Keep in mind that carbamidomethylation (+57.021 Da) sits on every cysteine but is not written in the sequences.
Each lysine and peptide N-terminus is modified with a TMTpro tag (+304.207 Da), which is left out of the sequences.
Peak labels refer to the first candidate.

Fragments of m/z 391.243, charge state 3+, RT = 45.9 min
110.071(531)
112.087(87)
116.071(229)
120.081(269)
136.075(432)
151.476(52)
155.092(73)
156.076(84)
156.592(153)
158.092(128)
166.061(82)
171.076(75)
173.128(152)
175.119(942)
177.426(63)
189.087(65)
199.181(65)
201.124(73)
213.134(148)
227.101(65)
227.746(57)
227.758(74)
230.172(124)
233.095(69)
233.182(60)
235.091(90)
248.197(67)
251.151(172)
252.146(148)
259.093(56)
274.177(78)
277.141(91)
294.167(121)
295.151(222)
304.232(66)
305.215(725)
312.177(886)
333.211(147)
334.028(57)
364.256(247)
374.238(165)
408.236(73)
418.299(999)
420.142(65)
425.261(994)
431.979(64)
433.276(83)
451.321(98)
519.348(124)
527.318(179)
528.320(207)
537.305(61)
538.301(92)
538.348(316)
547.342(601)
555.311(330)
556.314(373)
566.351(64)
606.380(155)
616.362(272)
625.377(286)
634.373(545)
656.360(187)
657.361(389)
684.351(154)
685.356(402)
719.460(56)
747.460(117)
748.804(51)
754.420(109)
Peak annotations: 175.119 y1 +R, 312.177 y2 +H, 156.592 y2++, 425.261 y3 +L, 213.134 y3++, 538.348 y4 +I, 625.377 y5 +S, 754.420 y6 +E, 252.146 y6+++, 418.299 b1 +L, 547.342 b2 +E, 634.373 b3 +S, 747.460 b4 +I, 158.092 y1-NH3, 294.167 y2-H2O, 295.151 y2-NH3, 408.236 y3-NH3, 616.362 b3-H2O, 519.348 a2, 606.380 a3, 719.460 a4, 173.128 internal SI-CO, 201.124 internal SI, 251.151 internal LH, 110.071 imm H, 112.087 imm R-NH3, 305.215 whole tag
Proposed peptide: LESILHR
Conf.: 80%
Competing matches: LESLLHR - 10%; LESLIHR - 10%

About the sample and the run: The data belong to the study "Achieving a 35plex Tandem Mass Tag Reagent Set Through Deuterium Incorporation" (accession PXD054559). Species: Homo sapiens. Conditions of this sample: material: cells. Digestion of the proteins employed trypsin. Fragmentation = HCD.